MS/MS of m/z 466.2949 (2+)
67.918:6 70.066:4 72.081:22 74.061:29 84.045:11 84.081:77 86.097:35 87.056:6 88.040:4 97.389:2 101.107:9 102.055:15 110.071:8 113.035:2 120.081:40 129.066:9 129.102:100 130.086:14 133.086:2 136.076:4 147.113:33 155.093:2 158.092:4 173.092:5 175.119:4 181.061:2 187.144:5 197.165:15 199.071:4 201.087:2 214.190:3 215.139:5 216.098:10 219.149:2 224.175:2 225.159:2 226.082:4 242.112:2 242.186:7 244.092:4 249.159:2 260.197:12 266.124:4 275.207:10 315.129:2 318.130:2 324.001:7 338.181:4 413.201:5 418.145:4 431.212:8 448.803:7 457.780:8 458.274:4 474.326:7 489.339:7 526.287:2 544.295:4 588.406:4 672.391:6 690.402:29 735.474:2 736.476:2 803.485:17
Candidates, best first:
1) KITDTLLK (0.99)
PTMs: none; Molecular formula: C42H78N10O13; Intensity explained: 60%; Cleavages seen: 5 of 7; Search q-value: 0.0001; Source protein: Protein KRI1 (KRI1, P42846)
Matched peaks: imm(T) at 74.061, imm(K-NH3) at 84.081, imm(L/I) at 86.097, imm(D) at 88.040, a1 at 101.107, y1-H2O at 129.102, y1-NH3 at 130.086, y1 at 147.113, a2 at 214.190, b2-H2O at 224.175, b2-NH3 at 225.159, b2 at 242.186, y2 at 260.197, int TDT at 318.130, int ITDT at 431.212, prec-NH3^2 at 457.780, y4 at 474.326, b6 at 672.391, y6 at 690.402, y7 at 803.485

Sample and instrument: The sample was prepared from Saccharomyces cerevisiae. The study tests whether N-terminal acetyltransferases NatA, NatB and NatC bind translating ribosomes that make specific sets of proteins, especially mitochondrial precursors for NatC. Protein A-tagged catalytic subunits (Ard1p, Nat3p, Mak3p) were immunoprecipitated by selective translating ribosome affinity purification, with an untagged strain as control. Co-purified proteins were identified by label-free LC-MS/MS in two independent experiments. Sample conditions: strain: BY4741; material: cells; genotype: ARD1-protein A tagged; treatment: bait Ard1p (NatA); extract: IgG affinity purification of translating ribosomes (sel-TRAP). The digesting enzyme was trypsin. Fragment spectra were generated by HCD and measured on Q Exactive.